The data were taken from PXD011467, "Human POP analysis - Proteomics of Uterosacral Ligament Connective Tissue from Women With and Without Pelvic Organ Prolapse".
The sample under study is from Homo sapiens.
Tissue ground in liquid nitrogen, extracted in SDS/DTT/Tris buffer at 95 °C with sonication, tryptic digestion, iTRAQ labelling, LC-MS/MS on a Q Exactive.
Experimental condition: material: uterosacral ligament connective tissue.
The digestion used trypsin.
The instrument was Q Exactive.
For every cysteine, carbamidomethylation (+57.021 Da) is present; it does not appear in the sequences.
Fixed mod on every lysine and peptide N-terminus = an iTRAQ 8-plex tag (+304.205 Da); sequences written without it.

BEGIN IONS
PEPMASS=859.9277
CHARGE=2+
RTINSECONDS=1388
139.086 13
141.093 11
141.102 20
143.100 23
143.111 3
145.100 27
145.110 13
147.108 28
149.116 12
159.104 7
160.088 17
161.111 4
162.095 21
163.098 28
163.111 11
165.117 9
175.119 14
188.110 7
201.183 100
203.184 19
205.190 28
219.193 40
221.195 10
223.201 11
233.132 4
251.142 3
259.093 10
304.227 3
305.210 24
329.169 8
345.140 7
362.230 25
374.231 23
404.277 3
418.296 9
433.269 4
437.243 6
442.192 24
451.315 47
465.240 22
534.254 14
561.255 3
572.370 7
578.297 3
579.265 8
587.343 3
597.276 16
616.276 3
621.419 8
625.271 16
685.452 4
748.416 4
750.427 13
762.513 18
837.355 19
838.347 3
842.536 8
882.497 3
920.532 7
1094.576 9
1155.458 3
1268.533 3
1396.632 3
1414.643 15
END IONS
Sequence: CCPDTCGIK
P(correct): 98%
PTMs: only the fixed ones
Molecular formula: C56[13C]14H119N19[15N]2O22S3
Mass error: -0.2 ppm
Share of listed intensity explained: 20%
Protein: Antileukoproteinase (SLPI, P03973)
Position in protein: 63-71
Species: Homo sapiens
Neutral mass: 1717.841 Da
Order taken from the database: P3-D4, T5-C6
What each peak is:
m/z 451.32: y1
m/z 621.42: y3
m/z 882.50: y5
m/z 1094.58: y7
m/z 465.24: b1
m/z 625.27: b2
m/z 837.36: b4
m/z 1155.46: b7
m/z 1268.53: b8
m/z 437.24: a1
m/z 597.28: a2
m/z 305.21: intact tag